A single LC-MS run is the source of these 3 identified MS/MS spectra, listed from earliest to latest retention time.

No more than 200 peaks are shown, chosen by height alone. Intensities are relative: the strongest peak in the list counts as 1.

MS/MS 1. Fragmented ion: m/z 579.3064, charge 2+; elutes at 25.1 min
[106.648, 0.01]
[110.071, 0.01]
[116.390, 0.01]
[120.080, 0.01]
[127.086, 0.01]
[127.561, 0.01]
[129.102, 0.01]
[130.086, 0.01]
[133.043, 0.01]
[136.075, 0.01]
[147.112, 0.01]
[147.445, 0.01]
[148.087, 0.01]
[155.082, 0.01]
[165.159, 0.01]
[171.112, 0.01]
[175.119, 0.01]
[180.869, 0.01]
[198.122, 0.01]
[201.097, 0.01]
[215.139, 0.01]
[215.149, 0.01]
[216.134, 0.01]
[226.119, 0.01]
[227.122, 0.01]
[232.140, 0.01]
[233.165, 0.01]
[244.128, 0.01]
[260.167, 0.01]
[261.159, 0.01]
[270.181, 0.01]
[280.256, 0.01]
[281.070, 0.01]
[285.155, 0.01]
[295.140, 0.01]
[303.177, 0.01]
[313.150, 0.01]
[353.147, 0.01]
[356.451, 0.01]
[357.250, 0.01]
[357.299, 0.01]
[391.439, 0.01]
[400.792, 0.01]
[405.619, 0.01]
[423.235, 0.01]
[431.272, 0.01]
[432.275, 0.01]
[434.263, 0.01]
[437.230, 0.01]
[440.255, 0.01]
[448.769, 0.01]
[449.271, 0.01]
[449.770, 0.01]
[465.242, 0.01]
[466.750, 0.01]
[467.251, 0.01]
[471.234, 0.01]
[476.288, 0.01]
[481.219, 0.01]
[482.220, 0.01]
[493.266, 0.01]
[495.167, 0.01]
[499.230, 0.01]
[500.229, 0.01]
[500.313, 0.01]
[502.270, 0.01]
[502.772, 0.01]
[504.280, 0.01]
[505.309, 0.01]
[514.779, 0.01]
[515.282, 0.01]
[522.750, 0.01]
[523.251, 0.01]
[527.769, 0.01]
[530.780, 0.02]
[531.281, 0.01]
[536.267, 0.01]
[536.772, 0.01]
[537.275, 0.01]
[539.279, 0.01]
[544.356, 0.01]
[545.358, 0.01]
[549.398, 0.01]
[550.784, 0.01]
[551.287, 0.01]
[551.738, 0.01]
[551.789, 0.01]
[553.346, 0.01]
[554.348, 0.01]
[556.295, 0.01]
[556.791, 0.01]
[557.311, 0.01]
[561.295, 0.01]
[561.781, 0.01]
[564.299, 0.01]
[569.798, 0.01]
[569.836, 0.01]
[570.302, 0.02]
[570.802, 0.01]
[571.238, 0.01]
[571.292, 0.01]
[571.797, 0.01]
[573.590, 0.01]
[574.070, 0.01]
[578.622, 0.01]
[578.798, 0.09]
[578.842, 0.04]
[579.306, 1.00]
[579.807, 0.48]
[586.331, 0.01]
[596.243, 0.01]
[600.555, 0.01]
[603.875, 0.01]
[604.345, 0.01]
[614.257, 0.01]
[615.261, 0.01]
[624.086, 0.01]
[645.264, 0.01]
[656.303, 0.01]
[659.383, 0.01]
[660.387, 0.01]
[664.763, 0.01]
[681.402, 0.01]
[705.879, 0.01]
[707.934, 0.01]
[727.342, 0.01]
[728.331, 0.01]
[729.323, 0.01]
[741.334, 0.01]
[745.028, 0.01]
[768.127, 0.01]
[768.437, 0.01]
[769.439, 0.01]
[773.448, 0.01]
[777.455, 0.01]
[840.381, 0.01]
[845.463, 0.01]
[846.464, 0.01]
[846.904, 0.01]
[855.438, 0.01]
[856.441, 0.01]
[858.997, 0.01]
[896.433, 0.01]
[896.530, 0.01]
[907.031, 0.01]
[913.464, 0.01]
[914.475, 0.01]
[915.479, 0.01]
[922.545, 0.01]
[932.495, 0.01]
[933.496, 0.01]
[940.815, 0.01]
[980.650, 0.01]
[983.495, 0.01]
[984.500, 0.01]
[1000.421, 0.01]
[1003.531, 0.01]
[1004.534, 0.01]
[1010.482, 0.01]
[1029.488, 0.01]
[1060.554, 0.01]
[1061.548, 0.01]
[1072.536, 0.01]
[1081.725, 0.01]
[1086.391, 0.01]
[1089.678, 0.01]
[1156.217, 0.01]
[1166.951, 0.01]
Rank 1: PGASWDLKGAR
Assignment confidence: high
Precursor mass error: -0.6 ppm
Assigned peaks: 127.086 is a2, 155.082 is b2, 175.119 is y1, 198.122 is a3, 226.119 is b3, 227.122 is b3 13C, 285.155 is a4, 295.140 is b4-H2O, 303.177 is y3, 313.150 is b4, 423.235 is y7++, 431.272 is y4, 432.275 is y4 13C, 466.750 is y8++, 467.251 is y8++ 13C, 471.234 is a5, 481.219 is b5-H2O, 482.220 is b5-H2O 13C, 493.266 is y9-H2O++, 499.230 is b5, 500.229 is b5 13C, 502.270 is y9++, 502.772 is y9++ 13C, 530.780 is y10++, 531.281 is y10++ 13C, 544.356 is y5, 545.358 is y5 13C, 570.302 is parent-H2O++, 570.802 is parent-H2O++ 13C, 579.306 is parent++, 579.807 is parent++ 13C, 596.243 is b6-H2O, 614.257 is b6, 615.261 is b6 13C, 659.383 is y6, 660.387 is y6 13C, 727.342 is b7, 845.463 is y7, 846.464 is y7 13C, 855.438 is b8, 856.441 is b8 13C, 932.495 is y8, 933.496 is y8 13C, 983.495 is b10, 984.500 is b10 13C, 1003.531 is y9, 1004.534 is y9 13C, 1060.554 is y10

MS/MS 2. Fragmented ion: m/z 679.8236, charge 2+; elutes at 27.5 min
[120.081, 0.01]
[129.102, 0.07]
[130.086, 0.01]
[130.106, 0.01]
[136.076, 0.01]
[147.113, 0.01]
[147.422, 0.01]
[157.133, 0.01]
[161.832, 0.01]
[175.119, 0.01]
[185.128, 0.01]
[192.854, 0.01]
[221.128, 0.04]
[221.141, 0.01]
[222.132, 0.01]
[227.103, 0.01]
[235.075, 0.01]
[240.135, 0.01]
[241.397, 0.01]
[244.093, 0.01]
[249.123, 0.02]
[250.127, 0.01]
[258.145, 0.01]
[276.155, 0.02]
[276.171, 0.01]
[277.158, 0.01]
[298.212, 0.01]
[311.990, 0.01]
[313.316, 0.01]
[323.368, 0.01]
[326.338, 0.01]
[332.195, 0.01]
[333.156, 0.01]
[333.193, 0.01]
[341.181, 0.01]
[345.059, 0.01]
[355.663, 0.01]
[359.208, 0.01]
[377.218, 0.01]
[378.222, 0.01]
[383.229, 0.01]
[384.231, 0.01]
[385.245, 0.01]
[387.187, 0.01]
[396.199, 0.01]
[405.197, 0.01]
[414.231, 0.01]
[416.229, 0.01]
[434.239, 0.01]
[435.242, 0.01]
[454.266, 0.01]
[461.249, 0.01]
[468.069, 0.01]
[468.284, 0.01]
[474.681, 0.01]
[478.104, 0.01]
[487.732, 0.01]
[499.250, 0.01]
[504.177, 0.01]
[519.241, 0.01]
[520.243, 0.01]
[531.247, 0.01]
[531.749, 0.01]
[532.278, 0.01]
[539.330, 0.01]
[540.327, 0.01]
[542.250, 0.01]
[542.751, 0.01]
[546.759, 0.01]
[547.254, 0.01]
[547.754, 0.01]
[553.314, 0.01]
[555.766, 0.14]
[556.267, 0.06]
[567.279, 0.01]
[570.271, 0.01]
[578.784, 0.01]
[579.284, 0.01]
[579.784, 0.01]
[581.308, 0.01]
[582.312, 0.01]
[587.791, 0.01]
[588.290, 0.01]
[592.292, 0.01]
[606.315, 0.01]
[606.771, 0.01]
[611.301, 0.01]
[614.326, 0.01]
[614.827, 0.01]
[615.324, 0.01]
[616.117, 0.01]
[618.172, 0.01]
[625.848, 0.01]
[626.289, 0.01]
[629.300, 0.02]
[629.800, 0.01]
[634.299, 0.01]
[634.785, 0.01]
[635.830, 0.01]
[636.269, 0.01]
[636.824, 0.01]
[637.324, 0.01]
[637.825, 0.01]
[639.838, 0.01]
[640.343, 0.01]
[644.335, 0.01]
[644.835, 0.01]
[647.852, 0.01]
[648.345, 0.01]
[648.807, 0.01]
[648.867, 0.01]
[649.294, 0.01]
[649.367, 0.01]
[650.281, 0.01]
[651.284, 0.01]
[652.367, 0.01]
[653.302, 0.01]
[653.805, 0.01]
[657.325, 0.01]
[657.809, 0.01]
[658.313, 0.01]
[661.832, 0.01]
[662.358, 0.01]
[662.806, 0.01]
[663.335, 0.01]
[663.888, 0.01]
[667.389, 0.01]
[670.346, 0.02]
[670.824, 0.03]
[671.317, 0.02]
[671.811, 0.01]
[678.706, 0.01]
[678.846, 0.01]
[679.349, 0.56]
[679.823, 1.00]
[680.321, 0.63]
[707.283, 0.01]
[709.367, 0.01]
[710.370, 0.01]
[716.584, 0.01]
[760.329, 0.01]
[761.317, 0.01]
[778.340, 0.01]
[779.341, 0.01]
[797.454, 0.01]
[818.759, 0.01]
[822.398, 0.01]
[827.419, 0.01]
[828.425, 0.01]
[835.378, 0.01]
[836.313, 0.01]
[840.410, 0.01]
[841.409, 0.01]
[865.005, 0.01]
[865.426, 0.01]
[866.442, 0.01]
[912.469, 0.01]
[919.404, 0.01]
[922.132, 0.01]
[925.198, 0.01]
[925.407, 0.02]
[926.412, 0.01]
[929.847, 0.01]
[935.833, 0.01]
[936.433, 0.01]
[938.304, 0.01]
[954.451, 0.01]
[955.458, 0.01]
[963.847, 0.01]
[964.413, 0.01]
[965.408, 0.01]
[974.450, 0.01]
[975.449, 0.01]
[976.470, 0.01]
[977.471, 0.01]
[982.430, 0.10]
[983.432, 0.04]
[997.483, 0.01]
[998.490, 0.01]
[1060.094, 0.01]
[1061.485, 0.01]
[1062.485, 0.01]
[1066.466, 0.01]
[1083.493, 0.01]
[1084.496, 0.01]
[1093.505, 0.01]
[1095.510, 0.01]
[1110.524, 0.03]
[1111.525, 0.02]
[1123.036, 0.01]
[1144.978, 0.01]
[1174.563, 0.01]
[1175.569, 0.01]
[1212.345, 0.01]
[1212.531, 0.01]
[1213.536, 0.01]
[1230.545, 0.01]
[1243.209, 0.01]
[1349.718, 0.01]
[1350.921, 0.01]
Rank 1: TFKGFQMNEEK
Assignment confidence: high
Precursor mass error: -0.7 ppm
Assigned peaks: 120.081 is imm(F), 129.102 is y1-H2O, 130.086 is y1-NH3, 130.106 is y1-H2O 13C, 147.113 is y1, 221.128 is a2, 222.132 is a2 13C, 244.093 is int(NE), 249.123 is b2, 250.127 is b2 13C, 258.145 is y2-H2O, 276.155 is y2, 276.171 is int(FK), 277.158 is y2 13C, 333.156 is int(GFQ), 333.193 is int(FKG), 359.208 is b3-H2O, 377.218 is b3, 378.222 is b3 13C, 387.187 is y3-H2O, 405.197 is y3, 416.229 is b4-H2O, 434.239 is b4, 435.242 is b4 13C, 461.249 is int(KGFQ), 504.177 is int(MNEE), 519.241 is y4, 520.243 is y4 13C, 542.250 is b9++, 542.751 is b9++ 13C, 546.759 is y9-H2O++, 547.254 is y9-NH3++, 547.754 is y9-NH3++ 13C, 553.314 is a5, 555.766 is y9++, 556.267 is y9++ 13C, 581.308 is b5, 582.312 is b5 13C, 606.771 is b10++, 629.300 is y10++, 629.800 is y10++ 13C, 650.281 is y5, 651.284 is y5 13C, 670.824 is parent-H2O++, 671.317 is parent-NH3++, 679.823 is parent++, 680.321 is parent++ 13C, 709.367 is b6, 710.370 is b6 13C, 760.329 is y6-H2O, 761.317 is y6-NH3, 778.340 is y6, 779.341 is y6 13C, 822.398 is b7-H2O, 840.410 is b7, 841.409 is b7 13C, 925.407 is y7, 926.412 is y7 13C, 936.433 is b8-H2O, 954.451 is b8, 955.458 is b8 13C, 964.413 is y8-H2O, 965.408 is y8-H2O 13C, 982.430 is y8, 983.432 is y8 13C, 1066.466 is b9-NH3, 1083.493 is b9, 1084.496 is b9 13C, 1093.505 is y9-NH3, 1110.524 is y9, 1111.525 is y9 13C, 1212.531 is b10, 1213.536 is b10 13C

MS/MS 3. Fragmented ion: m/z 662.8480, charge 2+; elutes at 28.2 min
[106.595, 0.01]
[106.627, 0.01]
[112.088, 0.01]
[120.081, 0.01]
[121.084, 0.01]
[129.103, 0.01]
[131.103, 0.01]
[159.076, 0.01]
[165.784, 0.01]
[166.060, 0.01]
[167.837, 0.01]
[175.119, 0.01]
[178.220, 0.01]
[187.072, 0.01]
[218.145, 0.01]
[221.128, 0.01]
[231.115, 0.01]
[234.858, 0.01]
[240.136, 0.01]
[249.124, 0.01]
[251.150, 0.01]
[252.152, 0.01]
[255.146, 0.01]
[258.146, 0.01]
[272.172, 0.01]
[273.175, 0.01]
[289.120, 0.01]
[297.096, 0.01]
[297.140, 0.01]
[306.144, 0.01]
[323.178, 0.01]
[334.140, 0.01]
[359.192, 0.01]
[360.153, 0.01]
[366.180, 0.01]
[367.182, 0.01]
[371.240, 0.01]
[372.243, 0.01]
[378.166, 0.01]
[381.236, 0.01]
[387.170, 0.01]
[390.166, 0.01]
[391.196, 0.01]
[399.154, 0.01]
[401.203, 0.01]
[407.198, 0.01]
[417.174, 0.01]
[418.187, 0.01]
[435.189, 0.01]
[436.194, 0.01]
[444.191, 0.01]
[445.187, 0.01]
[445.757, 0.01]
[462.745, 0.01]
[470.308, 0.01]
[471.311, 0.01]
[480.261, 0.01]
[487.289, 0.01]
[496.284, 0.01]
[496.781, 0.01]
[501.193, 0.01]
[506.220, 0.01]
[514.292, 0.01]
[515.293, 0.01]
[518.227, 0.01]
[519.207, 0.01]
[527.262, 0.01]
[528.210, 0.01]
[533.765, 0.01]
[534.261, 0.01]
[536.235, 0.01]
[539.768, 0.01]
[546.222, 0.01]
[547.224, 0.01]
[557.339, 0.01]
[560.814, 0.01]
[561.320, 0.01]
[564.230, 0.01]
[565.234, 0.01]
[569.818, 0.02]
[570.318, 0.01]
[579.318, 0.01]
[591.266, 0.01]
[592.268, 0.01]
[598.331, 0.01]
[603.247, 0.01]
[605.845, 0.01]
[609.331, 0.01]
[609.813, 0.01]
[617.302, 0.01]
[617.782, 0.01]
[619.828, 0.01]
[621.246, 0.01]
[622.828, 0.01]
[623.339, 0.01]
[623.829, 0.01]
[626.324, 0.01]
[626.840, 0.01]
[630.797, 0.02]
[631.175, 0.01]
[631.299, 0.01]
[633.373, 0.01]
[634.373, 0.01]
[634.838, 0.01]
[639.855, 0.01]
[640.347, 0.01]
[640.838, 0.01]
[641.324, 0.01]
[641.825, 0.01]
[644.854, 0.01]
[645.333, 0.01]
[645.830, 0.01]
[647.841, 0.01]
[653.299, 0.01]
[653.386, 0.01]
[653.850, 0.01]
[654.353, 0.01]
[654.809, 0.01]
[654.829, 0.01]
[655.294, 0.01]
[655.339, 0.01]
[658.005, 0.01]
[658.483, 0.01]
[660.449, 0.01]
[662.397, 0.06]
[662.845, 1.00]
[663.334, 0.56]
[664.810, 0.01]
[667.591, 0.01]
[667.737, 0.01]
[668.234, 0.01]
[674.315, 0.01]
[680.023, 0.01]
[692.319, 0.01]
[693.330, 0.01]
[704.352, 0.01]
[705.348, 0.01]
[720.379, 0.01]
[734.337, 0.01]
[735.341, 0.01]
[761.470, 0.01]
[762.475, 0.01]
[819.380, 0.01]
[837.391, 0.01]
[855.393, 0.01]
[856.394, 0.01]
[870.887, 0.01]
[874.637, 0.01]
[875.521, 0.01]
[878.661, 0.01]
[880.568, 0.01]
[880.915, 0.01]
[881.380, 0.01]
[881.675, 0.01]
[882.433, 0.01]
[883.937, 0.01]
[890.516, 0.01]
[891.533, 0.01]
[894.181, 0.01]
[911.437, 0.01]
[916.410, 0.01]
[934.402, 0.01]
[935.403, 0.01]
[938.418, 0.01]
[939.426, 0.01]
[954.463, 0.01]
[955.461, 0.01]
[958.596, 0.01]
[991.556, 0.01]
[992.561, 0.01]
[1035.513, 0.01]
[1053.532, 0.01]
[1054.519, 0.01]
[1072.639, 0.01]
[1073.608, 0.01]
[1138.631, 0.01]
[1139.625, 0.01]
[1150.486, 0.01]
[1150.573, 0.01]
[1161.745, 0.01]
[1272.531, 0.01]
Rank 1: GEFTEKYVVPR
Assignment confidence: high
Precursor mass error: -0.6 ppm
Assigned peaks: 112.088 is imm(R-NH3), 120.081 is imm(F), 121.084 is imm(F) 13C, 159.076 is a2, 175.119 is y1, 187.072 is b2, 221.128 is int(FT-CO), 231.115 is int(FT-H2O), 240.136 is int(EK-H2O), 249.124 is int(FT), 255.146 is y2-NH3, 258.146 is int(EK), 272.172 is y2, 273.175 is y2 13C, 306.144 is a3, 334.140 is b3, 359.192 is int(TEK), 360.153 is int(EFT-H2O), 371.240 is y3, 372.243 is y3 13C, 378.166 is int(EFT), 381.236 is y6++, 417.174 is b4-H2O, 435.189 is b4, 436.194 is b4 13C, 445.757 is y7++, 470.308 is y4, 471.311 is y4 13C, 496.284 is y8++, 496.781 is y8++ 13C, 527.262 is b9++, 536.235 is a5, 546.222 is b5-H2O, 547.224 is b5-H2O 13C, 560.814 is y9-H2O++, 561.320 is y9-H2O++ 13C, 564.230 is b5, 565.234 is b5 13C, 569.818 is y9++, 570.318 is y9++ 13C, 633.373 is y5, 634.373 is y5 13C, 653.850 is parent-H2O++, 654.353 is parent-H2O++ 13C, 662.845 is parent++, 674.315 is b6-H2O, 692.319 is b6, 761.470 is y6, 762.475 is y6 13C, 837.391 is b7-H2O, 855.393 is b7, 856.394 is b7 13C, 890.516 is y7, 954.463 is b8, 955.461 is b8 13C, 991.556 is y8, 992.561 is y8 13C, 1035.513 is b9-H2O, 1053.532 is b9, 1138.631 is y9, 1139.625 is y9 13C, 1150.573 is b10
Looks chimeric with: QMKGFLDDSER [z=2] - 391.196 is y3, 506.220 is y4, 621.246 is y5, 734.337 is y6, 938.418 is y8

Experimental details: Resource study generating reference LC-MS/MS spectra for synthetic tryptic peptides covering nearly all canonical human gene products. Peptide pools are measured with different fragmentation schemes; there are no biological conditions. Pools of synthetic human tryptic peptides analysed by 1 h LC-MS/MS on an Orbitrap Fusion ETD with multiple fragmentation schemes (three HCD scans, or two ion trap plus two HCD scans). Conditions of this sample: run type: standard. The peptide ions were fragmented by HCD. Origin: chemical peptide synthesis.